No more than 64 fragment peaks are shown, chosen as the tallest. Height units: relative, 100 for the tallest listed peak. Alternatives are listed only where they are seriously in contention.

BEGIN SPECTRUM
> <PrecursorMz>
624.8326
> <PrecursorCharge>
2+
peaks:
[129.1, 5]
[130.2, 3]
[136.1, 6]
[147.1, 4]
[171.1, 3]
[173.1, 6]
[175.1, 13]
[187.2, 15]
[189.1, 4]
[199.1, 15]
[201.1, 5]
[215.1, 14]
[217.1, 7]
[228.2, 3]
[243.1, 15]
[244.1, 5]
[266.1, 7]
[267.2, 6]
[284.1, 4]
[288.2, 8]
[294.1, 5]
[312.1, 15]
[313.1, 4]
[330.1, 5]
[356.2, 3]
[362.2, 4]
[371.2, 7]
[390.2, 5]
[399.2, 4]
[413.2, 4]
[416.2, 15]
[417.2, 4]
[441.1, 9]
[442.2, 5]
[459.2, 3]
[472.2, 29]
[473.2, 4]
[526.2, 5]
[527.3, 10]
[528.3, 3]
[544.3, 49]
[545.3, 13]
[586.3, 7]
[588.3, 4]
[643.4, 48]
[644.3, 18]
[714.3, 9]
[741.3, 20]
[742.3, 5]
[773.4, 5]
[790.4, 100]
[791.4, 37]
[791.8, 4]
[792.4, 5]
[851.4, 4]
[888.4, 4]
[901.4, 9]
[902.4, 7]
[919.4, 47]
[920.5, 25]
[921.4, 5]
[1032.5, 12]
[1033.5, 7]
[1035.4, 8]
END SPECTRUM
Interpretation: ESLEFVQQLR
Posterior probability: 99%
Mods: none; Taxon: Trichodesmium erythraeum; Neutral mass: 1247.651 Da; Order not fixed by the main ion series: E1-S2
Assigned peaks:
175.1  y1
288.2  y2
416.2  y3
544.3  y4
643.4  y5
790.4  y6
919.4  y7
1032.5  y8
217.1  b2
330.1  b3
459.2  b4
399.2  y3-NH3
526.2  y4-H2O
527.3  y4-NH3
773.4  y6-NH3
901.4  y7-H2O
199.1  b2-H2O
312.1  b3-H2O
441.1  b4-H2O
588.3  b5-H2O
189.1  a2
417.2  y3 M+1
528.3  y4-NH3 M+1
545.3  y4 M+1
644.3  y5 M+1
791.4  y6 M+1
920.5  y7 M+1
1033.5  y8 M+1

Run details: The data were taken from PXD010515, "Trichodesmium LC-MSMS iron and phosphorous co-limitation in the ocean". Taxon: Trichodesmium erythraeum IMS101. Sample details: strain: IMS101. The digesting enzyme was trypsin. Acquisition was done on Orbitrap Fusion. Expect fragment mass errors of up to 0.5 m/z.